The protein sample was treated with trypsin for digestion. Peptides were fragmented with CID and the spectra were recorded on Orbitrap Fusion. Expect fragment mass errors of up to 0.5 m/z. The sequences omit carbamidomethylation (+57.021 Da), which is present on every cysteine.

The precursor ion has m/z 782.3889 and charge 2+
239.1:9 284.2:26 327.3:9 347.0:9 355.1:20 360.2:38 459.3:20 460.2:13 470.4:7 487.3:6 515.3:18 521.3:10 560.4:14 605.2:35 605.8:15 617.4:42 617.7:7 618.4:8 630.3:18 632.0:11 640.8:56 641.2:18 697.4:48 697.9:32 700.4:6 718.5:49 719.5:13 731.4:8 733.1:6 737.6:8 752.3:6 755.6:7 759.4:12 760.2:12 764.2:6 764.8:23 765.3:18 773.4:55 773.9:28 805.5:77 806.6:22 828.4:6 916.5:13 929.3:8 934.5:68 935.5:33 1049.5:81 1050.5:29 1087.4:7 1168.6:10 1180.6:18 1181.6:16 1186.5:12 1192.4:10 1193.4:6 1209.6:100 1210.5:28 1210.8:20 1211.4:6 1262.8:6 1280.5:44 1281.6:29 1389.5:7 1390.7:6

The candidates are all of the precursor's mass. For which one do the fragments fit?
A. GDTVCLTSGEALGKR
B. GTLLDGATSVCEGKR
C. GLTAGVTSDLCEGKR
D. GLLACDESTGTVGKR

Candidate D. Matches among the b and y ions: 3 for A, 2 for B, 3 for C and 19 for D.

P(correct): 99%
Peaks accounted for:
284.2 → b3
327.3 → a4
355.1 → b4
360.2 → y3
459.3 → y4
487.3 → a5
515.3 → b5
560.4 → y5
605.2 → y11^2+
617.4 → y6
630.3 → b6
632.0 → y12-H2O^2+
640.8 → y12^2+
697.4 → y13^2+
700.4 → y7-H2O
718.5 → y7
719.5 → y7 M+1
731.4 → a7
759.4 → b7
773.4 → prec-H2O^2+
805.5 → y8
806.6 → y8 M+1
828.4 → b8-H2O
916.5 → y9-H2O
929.3 → b9-H2O
934.5 → y9
935.5 → y9 M+1
1049.5 → y10
1050.5 → y10 M+1
1087.4 → b11-H2O
1186.5 → b12-H2O
1209.6 → y11
1210.5 → y11 M+1
1280.5 → y12
1281.6 → y12 M+1